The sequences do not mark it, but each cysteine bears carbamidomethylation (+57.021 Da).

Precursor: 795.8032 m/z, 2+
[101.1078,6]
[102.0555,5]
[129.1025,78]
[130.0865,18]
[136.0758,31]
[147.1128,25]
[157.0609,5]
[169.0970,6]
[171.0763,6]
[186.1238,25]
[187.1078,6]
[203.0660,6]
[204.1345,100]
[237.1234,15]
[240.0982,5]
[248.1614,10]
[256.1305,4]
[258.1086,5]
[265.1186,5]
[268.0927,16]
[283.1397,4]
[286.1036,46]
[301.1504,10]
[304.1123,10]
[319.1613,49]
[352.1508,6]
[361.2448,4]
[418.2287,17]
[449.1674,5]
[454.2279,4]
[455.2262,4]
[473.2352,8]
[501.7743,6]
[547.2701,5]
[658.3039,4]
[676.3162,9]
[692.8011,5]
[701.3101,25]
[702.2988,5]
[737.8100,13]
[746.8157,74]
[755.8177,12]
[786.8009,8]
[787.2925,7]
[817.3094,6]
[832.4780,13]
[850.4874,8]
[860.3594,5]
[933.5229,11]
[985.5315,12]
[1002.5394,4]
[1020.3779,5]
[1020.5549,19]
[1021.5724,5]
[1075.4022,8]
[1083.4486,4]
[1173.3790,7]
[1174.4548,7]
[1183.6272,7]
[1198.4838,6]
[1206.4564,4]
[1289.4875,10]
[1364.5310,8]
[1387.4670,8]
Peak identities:
147.1128,y1 +K
204.1345,y2 +G
319.1613,y3 +D
418.2287,y4 +V
547.2701,y5 +E
676.3162,y6 +E
186.1238,b2 +KG
473.2352,b5 +TGE
1173.3790,b10
1387.4670,b12 +VD
129.1025,y1-H2O
130.0865,y1-NH3
187.1078,y2-NH3
301.1504,y3-H2O
658.3039,y6-H2O
860.3594,y8-H3PO4
1206.4564,y11-H3PO4
1364.5310,y13-H3PO4
169.0970,b2-NH3
455.2262,b5-H2O
817.3094,b8-H3PO4
1075.4022,b10-H3PO4
1289.4875,b12-H3PO4
101.1078,a1
746.8157,precursor-H3PO4 2+
786.8009,precursor-H2O 2+
787.2925,precursor-NH3 2+
102.0555,immonium E
Candidate sequences:
1) KGTGECS[Phospho]DEEVDGK [very high]
PTMs: phosphorylation on S7
Monoisotopic mass: 1589.5916 Da
Mass error: +0.1 ppm
Intensity explained: 59%
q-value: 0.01
Stretches of unproven order: K1-G2, T3-E5, C6-D8

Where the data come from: The sample under study is from Pteropus alecto. Experimental condition: strain: PaKi (bat kidney cell line); material: cell lysate immunoprecipitate; treatment: Sindbis virus (SINV-GFP) infection; dose: MOI 0.5; time: 24 h post infection; extract: J2 anti-dsRNA antibody pull-down. The protease here was trypsin. Spectra from Q Exactive HF, fragmentation method HCD.